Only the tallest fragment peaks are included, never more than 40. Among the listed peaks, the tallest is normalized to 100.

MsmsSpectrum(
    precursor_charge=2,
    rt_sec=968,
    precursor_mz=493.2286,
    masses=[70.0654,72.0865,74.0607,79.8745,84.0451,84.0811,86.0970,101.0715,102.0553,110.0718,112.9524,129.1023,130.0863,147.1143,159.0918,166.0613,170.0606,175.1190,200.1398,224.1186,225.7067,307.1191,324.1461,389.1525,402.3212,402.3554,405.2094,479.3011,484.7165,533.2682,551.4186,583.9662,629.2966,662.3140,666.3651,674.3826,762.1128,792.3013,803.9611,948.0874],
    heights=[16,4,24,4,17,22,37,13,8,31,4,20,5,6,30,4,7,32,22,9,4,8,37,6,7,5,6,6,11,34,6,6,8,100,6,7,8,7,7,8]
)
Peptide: WHEQTER (prob. 0.98)
Modified residues: none
Precursor mass error: +1.3 ppm
Precursor neutral mass: 984.443 Da
Labelled peaks:
y5: 662.31
b2: 324.15
y4: 533.27
y1: 175.12
H immonium: 110.07
W immonium: 159.09
T immonium: 74.06
E-H2O immonium: 84.05
Q immonium: 101.07
parent-NH3++: 484.72
E immonium: 102.06
y3: 405.21

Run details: The sample under study is from Schistosoma mansoni. Recorded for this sample: material: esophageal fragment; time: adult, 45 days after mouse infection. Peptides were generated by digestion with trypsin.